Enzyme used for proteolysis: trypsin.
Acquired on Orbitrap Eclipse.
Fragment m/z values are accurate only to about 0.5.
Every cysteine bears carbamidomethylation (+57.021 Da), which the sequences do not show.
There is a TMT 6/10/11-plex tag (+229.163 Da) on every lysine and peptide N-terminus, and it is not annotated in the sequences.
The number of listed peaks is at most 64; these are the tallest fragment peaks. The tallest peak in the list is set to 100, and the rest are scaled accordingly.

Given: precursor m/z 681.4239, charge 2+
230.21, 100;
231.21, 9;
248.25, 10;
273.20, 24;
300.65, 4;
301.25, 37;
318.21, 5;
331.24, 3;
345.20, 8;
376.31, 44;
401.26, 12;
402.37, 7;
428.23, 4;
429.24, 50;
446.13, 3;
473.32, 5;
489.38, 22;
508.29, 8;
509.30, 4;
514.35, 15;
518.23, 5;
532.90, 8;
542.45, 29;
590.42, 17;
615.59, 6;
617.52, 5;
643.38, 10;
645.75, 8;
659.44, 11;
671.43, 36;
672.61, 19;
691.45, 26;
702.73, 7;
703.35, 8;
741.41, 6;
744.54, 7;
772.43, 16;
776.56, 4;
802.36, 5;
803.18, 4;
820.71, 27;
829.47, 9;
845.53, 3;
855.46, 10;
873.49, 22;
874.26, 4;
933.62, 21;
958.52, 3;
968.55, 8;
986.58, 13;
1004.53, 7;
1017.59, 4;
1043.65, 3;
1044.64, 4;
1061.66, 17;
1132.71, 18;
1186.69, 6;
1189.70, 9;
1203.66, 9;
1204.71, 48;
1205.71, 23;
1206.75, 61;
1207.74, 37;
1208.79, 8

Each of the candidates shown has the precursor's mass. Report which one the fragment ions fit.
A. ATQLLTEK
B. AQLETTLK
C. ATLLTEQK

Candidate B. Matched b and y ions: 6 for A, 14 for B and 5 for C.

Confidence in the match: 99%
Labelled peaks: a1 273.20, b1 301.25, y1 376.31, a2 401.26, b2 429.24, y2 489.38, a3 514.35, b3 542.45, y3 590.42, a4 643.38, b4 671.43, y4 691.45, a5 744.54, b5 772.43, y5 820.71, a6 845.53, b6-18 855.46, b6 873.49, y6 933.62, a7 958.52, b7-18 968.55, b7 986.58, y7-18 1043.65, y7-17 1044.64, y7 1061.66